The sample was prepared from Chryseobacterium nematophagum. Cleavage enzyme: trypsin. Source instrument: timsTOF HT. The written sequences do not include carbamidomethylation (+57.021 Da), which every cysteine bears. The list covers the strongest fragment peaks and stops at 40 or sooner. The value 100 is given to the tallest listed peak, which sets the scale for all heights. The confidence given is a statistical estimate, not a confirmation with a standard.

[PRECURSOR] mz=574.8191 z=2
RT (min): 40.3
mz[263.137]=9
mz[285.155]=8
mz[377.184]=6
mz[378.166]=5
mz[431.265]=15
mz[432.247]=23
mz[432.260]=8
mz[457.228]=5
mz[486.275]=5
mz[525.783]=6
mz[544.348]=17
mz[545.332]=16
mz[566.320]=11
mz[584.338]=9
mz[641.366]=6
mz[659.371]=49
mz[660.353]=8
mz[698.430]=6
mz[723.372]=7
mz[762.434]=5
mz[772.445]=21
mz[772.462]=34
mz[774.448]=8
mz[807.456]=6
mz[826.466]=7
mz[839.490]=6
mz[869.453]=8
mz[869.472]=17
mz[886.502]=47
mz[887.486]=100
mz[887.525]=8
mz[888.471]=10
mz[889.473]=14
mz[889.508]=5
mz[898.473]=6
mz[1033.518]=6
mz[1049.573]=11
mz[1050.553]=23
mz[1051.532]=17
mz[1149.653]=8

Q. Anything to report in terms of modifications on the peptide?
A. None.

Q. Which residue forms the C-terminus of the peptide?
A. Lysine, written K.

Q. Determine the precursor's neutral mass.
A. 1147.624 Da = 2 × (m/z − 1.00728).

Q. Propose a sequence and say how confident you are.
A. VYNLDINGLK - very strong

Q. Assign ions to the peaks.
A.
659.371 y6
886.502 y8
772.462 y7
544.348 y5
869.472 y8-NH3
431.265 y4
1049.573 y9
263.137 b2
285.155 int(ING)
377.184 b3
641.366 y6-H2O

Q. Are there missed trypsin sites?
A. None were missed.